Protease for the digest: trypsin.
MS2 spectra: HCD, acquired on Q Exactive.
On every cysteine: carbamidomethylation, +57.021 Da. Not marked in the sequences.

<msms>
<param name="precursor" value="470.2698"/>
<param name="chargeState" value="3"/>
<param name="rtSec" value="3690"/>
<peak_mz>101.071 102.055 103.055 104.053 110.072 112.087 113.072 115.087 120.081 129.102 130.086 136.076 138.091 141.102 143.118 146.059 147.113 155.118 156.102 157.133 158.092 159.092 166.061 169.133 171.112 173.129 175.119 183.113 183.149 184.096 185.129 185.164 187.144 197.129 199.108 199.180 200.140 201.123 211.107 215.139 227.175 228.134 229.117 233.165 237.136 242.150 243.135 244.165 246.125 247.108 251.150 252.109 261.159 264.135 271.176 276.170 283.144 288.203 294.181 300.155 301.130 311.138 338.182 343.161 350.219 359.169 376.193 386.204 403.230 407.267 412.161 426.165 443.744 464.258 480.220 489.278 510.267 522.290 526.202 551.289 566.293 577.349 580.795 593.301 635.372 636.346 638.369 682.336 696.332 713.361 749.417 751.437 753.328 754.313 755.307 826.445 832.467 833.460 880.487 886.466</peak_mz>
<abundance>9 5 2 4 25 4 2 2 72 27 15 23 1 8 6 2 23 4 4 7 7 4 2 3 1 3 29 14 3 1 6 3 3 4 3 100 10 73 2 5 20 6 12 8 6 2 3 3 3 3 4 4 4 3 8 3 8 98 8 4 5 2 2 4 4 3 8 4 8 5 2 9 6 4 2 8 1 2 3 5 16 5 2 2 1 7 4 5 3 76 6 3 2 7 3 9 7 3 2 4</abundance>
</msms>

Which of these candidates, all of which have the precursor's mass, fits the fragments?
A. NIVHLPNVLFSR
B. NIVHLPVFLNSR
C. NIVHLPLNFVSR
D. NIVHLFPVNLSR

Choose B, NIVHLPVFLNSR.

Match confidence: high, 90%
Interpreted peaks: 175.12 y1, 376.19 y3, 489.28 y4, 636.35 y5, 832.47 y7, 228.13 b2, 464.26 b4, 577.35 b5, 158.09 y1-NH3, 359.17 y3-NH3, 211.11 b2-NH3, 200.14 a2, 110.07 immonium H, 112.09 immonium R-NH3, 120.08 immonium F